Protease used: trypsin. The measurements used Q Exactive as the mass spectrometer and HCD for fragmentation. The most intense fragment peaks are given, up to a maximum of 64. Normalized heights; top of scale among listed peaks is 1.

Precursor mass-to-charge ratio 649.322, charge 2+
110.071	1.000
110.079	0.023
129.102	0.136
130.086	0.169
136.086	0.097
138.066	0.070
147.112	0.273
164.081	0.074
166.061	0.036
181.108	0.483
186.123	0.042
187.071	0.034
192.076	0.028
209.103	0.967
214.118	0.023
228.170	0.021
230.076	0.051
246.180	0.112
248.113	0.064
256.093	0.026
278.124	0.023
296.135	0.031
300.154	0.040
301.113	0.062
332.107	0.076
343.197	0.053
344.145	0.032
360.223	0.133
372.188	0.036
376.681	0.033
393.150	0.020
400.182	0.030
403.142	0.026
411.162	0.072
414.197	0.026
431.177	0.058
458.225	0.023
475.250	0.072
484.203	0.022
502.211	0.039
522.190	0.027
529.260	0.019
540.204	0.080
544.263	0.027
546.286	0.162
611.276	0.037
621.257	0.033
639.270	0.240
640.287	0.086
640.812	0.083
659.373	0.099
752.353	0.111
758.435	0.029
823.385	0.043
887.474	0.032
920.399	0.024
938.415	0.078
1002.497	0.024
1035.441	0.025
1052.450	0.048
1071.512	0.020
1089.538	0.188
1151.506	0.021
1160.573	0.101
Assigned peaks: 110.071 is H immonium, 129.102 is y(1)-H2O, 130.086 is y(1)-NH3, 147.112 is y(1), 181.108 is a(2), 186.123 is int NV-CO, 187.071 is int AD, 209.103 is b(2), 214.118 is int NV, 228.170 is y(2)-H2O, 230.076 is int DN, 246.180 is y(2), 278.124 is b(3)-H2O, 296.135 is b(3), 300.154 is int IAD, 301.113 is int ADN, 332.107 is int SDE, 343.197 is y(3)-NH3, 344.145 is int DEV, 360.223 is y(3), 376.681 is b(7)^2, 393.150 is b(4)-H2O, 400.182 is int ADNV, 403.142 is int ASDE, 411.162 is b(4), 414.197 is int IADN, 431.177 is int SDEV, 458.225 is y(4)-NH3, 475.250 is y(4), 522.190 is b(5)-H2O, 529.260 is y(5)-NH3, 540.204 is b(5), 546.286 is y(5), 611.276 is a(6), 621.257 is b(6)-H2O, 639.270 is b(6), 640.812 is p-NH3^2, 659.373 is y(6), 752.353 is b(7), 758.435 is y(7), 823.385 is b(8), 887.474 is y(8), 920.399 is b(9)-H2O, 938.415 is b(9), 1002.497 is y(9), 1035.441 is b(10)-NH3, 1052.450 is b(10), 1071.512 is y(10)-H2O, 1089.538 is y(10), 1160.573 is y(11)
Rank 1: HASDEVIADNVK (99%)
Modifications: none | Calculated mass: 1296.6310 Da | Bond coverage: 11 of 11 | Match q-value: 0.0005 | Neutral mass: 1296.629 Da